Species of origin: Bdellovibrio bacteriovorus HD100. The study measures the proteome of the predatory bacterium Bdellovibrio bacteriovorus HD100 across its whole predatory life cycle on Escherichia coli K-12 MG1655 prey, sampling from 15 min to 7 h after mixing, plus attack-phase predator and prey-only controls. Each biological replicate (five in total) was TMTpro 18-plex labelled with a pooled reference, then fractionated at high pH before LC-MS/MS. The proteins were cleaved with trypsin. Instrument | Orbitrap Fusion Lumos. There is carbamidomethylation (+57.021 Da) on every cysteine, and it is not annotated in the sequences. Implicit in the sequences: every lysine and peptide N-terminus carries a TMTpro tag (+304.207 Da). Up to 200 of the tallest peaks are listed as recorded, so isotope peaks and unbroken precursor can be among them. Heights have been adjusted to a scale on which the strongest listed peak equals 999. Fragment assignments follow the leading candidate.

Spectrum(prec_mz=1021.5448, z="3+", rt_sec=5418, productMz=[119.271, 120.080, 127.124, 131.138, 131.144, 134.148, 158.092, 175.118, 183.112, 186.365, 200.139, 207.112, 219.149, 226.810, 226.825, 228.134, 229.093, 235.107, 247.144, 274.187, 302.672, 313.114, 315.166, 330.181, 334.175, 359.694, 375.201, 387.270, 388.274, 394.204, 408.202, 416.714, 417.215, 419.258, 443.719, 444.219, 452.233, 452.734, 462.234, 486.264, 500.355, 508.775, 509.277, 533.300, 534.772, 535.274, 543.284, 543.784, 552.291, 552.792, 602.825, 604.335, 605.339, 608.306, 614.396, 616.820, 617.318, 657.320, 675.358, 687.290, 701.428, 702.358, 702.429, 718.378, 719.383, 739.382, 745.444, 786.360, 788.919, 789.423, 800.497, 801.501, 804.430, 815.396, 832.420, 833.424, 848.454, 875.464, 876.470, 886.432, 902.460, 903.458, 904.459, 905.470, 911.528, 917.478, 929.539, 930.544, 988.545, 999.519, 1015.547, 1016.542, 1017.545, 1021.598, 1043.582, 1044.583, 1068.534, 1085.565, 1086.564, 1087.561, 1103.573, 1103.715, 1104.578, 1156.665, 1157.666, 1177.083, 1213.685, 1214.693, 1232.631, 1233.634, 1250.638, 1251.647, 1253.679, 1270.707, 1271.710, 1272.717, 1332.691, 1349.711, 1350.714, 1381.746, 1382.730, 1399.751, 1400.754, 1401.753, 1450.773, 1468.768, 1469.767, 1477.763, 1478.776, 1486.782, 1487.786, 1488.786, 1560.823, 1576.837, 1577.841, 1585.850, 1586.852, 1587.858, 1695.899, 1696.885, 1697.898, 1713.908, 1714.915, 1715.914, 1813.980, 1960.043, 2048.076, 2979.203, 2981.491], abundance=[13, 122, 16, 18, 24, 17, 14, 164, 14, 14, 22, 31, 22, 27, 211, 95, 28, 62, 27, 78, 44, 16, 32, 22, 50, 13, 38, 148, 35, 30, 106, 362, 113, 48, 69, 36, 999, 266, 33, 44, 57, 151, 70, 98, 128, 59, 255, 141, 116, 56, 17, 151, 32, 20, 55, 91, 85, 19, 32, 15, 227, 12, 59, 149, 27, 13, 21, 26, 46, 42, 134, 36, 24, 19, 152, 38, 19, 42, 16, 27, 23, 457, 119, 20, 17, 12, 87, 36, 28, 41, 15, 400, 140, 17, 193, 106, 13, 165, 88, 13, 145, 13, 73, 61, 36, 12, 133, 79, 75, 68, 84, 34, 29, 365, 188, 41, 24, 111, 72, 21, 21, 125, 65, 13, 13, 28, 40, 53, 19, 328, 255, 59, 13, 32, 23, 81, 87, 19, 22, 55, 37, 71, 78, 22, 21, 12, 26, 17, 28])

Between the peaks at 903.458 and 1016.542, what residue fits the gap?
Observed 113.084, residue mass 113.084, matched to leucine or isoleucine (L/I).

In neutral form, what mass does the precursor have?
3061.613 Da [(m/z − 1.00728) × 3].

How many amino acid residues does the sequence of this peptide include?
Length: 26 residues.

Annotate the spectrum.
120.080: Imm-F; 127.124: reporter ion; 131.138: reporter ion; 131.144: reporter ion; 134.148: reporter ion; 158.092: y1-NH3; 175.118: y1; 200.139: VQ-CO internal; 207.112: SF-CO internal; 219.149: FV-CO internal; 228.134: VQ internal; 229.093: NN internal; 235.107: SF internal; 247.144: FV internal; 274.187: y2; 315.166: QVS internal; 334.175: SFV internal; 375.201: FVQ internal; 387.270: y3; 388.274: y3+i; 419.258: b1; 462.234: SFVQ internal; 500.355: y4; 533.300: b2; 604.335: b3; 605.339: b3+i; 614.396: y5; 701.428: y6; 702.429: y6+i; 718.378: b4; 719.383: b4+i; 800.497: y7; 801.501: y7+i; 804.430: a5; 815.396: b5-NH3; 832.420: b5; 833.424: b5+i; 848.454: y16-H2O^2; 875.464: a6; 876.470: a6+i; 886.432: b6-NH3; 903.458: b6; 904.459: b6+i; 905.470: b6+2i; 911.528: y8-H2O; 929.539: y8; 930.544: y8+i; 988.545: a7; 999.519: b7-NH3; 1015.547: precursor-H2O^3; 1016.542: b7; 1017.545: b7+i; 1043.582: y9; 1044.583: y9+i; 1085.565: b8-H2O; 1086.564: b8-H2O+i; 1087.561: b8-H2O+2i; 1103.573: b8; 1104.578: b8+i; 1156.665: y10; 1157.666: y10+i; 1213.685: y11; 1214.693: y11+i; 1232.631: b9-H2O; 1233.634: b9-H2O+i; 1250.638: b9; 1251.647: b9+i; 1253.679: y12-NH3; 1270.707: y12; 1271.710: y12+i; 1272.717: y12+2i; 1332.691: b10-NH3; 1349.711: b10; 1350.714: b10+i; 1381.746: y13-H2O; 1382.730: y13-NH3; 1399.751: y13; 1400.754: y13+i; 1401.753: y13+2i; 1468.768: y14-H2O; 1469.767: y14-NH3; 1477.763: b11; 1478.776: b11+i; 1486.782: y14; 1487.786: y14+i; 1488.786: y14+2i; 1576.837: b12; 1577.841: b12+i; 1585.850: y15; 1586.852: y15+i; 1587.858: y15+2i; 1695.899: y16-H2O; 1696.885: y16-NH3; 1697.898: y16-NH3+i; 1713.908: y16; 1714.915: y16+i; 1715.914: y16+2i; 1960.043: y18

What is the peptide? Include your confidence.
NNANNAISFVQVSEGGLNEVSNILVR
Estimated probability: 0.99

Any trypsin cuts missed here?
No site was missed.

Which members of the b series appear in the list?
b1, b2, b3, b4, b5, b6, b7, b8, b9, b10, b11 and b12.

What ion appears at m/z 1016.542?
The identity of the m/z 1016.542 peak is b7: the first 7 residues (NNANNAI), charge 1+.